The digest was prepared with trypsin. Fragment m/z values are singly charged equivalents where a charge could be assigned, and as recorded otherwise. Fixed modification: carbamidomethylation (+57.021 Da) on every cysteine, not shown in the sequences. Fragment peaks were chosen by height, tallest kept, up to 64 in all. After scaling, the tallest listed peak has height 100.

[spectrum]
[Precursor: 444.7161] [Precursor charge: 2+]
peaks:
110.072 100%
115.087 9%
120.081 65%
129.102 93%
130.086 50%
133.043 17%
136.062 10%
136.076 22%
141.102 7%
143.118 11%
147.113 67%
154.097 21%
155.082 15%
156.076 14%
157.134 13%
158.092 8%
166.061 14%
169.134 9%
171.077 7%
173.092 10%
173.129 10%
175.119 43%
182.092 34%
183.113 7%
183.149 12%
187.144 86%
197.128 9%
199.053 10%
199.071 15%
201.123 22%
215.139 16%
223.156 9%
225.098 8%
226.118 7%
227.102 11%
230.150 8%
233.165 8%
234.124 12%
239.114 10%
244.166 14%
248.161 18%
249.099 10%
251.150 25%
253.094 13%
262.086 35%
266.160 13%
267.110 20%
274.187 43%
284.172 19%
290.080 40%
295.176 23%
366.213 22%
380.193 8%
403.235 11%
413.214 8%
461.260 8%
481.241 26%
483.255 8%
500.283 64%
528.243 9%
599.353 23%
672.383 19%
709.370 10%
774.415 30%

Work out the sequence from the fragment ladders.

The precursor has m/z 444.7161 and charge 2+, which gives a neutral mass of 887.418 Da.

With water plus a proton (19.018) as the starting point, the y ladder from the C-terminus reads:
y1 175.119: +156.101 = R
y2 274.187: +99.068 = V
y3 403.235: +129.048 = E
y4 500.283: +97.048 = P
y5 599.353: +99.070 = V
Delta (MH+ - last y): 289.07 = tentatively C(+57.02) + E, order unknown

Result: <gap 289.07>VPEVR, incomplete where a mass is shown.

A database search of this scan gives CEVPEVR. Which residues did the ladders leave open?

C(+57.02)E accounts for the 289.07 gap (calc. 289.073).
The whole peptide comes to 887.417 Da, against 887.418 measured.

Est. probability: 98%
Fragment matches:
133.043,a1
158.092,y1-NH3
175.119,y1
262.086,a2
274.187,y2
290.080,b2
403.235,y3
483.255,y4-NH3
500.283,y4
599.353,y5